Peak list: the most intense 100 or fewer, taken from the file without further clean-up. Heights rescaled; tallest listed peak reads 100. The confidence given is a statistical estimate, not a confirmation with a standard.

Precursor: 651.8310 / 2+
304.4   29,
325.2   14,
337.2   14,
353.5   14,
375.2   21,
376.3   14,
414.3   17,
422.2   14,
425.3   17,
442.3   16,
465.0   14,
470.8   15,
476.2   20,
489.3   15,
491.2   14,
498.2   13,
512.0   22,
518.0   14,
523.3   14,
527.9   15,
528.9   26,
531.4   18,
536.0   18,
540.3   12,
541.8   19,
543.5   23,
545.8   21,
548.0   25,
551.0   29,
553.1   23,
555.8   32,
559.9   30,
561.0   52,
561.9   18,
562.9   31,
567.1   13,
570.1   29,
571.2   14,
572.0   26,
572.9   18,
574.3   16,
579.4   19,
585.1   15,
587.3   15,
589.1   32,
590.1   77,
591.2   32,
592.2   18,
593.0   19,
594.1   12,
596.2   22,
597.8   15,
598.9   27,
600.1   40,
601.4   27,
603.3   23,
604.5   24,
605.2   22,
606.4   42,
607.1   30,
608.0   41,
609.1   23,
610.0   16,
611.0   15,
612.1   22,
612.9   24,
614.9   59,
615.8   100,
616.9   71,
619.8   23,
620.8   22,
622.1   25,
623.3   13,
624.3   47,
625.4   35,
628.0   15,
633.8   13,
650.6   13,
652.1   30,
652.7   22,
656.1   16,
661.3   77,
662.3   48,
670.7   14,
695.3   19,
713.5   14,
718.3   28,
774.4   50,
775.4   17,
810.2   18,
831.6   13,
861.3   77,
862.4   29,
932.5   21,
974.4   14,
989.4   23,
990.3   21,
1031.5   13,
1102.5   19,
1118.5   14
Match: LAEGASLANTAER
Confidence: 99%
Could also be: none found
Modifications: none
Formula: C53H91N17O21
Precursor mass error: -7.7 ppm
Matched intensity: 23%
From protein: RND efflux transporter (PP_1517, Q88MQ3)
Measured neutral mass: 1301.647 Da
Residues the ladder does not order: L1-A2, A11-R13
Ion assignments:
- 375.2: y3
- 476.2: y4
- 590.1: y5
- 661.3: y6
- 774.4: y7
- 861.3: y8
- 932.5: y9
- 989.4: y10
- 1118.5: y11
- 442.3: b5
- 713.5: b8
- 624.3: b7-H2O
- 695.3: b8-H2O
- 414.3: a5
- 591.2: y5 isotope
- 775.4: y7 isotope
- 862.4: y8 isotope

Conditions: The sample comes from Pseudomonas putida KT2440. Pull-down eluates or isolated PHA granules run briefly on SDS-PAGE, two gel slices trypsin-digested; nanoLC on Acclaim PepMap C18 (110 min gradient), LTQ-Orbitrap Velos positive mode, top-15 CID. Protease: trypsin. For these measurements the instrument was LTQ Orbitrap Velos and fragmentation was done by CID. Fragment m/z values are accurate only to about 0.5.